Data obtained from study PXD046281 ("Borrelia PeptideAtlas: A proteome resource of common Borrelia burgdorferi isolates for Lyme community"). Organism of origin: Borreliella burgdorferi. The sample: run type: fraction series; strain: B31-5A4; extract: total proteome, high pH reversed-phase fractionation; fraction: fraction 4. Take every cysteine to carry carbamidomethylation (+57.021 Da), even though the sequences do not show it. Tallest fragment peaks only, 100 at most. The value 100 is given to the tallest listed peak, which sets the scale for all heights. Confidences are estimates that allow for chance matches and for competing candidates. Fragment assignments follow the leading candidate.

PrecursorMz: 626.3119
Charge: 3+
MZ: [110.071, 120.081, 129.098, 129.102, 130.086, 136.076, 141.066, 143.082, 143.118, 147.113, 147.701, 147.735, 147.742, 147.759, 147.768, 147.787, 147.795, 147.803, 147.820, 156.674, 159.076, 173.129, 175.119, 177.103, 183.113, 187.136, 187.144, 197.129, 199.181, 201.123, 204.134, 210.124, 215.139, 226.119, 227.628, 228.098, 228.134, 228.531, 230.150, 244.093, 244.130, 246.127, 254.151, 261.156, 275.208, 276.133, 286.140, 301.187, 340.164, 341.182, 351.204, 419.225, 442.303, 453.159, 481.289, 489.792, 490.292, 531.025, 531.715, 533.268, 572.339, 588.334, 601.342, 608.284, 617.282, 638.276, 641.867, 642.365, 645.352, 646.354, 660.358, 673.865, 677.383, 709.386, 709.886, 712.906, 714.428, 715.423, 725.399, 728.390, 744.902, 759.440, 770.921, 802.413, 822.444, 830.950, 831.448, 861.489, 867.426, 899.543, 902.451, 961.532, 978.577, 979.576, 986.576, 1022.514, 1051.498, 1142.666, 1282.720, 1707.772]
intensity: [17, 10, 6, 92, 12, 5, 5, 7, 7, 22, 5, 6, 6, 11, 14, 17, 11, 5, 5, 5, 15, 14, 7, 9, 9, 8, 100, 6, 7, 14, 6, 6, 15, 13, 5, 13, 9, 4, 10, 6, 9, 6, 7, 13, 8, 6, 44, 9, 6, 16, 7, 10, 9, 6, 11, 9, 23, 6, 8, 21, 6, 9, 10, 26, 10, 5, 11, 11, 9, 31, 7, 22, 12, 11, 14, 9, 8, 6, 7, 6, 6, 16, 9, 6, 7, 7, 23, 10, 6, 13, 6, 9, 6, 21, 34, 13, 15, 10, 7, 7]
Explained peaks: none made
Rank 1: unidentified
Observed mass: 1875.914 Da